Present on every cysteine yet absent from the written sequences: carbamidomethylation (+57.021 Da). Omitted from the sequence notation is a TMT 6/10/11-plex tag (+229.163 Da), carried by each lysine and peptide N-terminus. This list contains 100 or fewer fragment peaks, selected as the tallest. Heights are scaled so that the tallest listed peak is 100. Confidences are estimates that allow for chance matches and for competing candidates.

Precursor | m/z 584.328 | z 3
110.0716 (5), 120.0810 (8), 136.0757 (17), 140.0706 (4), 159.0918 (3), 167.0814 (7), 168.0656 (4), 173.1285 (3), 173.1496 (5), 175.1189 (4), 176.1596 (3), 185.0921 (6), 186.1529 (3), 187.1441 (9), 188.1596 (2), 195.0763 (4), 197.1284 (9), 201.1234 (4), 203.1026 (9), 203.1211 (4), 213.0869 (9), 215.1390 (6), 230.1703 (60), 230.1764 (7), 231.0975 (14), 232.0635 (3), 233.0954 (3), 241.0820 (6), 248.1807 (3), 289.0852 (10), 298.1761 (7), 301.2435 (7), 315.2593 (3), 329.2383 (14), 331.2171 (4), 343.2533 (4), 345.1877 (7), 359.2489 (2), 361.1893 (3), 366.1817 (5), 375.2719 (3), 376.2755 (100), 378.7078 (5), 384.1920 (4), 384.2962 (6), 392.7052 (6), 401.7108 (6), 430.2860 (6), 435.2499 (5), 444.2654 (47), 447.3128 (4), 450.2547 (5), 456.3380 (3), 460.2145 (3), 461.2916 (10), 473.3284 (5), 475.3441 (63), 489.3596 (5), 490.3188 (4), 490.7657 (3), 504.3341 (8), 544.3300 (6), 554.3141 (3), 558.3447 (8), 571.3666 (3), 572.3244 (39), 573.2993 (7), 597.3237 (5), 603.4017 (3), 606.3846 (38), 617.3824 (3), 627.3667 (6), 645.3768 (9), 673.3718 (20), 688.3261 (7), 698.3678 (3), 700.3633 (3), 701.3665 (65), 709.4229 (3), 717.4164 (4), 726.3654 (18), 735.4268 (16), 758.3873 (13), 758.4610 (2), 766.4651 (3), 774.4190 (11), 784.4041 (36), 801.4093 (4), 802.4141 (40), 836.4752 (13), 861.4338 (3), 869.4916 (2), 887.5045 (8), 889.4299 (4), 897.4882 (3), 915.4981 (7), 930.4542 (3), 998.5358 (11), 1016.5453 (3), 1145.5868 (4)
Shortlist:
#1 VDQETLTEMVK, probability 99%
Mods: only the fixed ones
Molecular formula: C70[13C]8H133N15[15N]2O25S
Theoretical neutral mass: 1749.9588 Da
Intensity explained: 66%
Cleavages seen: 10 of 10
Protein: LanC-like protein 2 (LANCL2, Q9NS86)
Location: 280-290
Precursor neutral mass: 1749.962 Da
Residues the ladder does not order: none
Identified fragments: 376.28 y1; 475.34 y2; 606.38 y3; 735.43 y4; 836.48 y5; 329.24 b1; 444.27 b2; 572.32 b3; 701.37 b4; 802.41 b5; 915.50 b6; 1016.55 b7; 1145.59 b8; 359.25 y1-NH3; 717.42 y4-H2O; 554.31 b3-H2O; 784.40 b5-H2O; 897.49 b6-H2O; 998.54 b7-H2O; 301.24 a1; 544.33 a3; 673.37 a4; 774.42 a5; 887.50 a6; 187.14 internal TL-CO; 197.13 internal TL-H2O; 203.10 internal ET-CO; 213.09 internal ET-H2O; 215.14 internal TL; 231.10 internal ET; 230.17 cleaved tag

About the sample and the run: Biological source: Homo sapiens. Recorded for this sample: run type: fraction series; material: cells; fraction: 3. Digestion protease: trypsin. Instrument and fragmentation method: Q Exactive HF, HCD.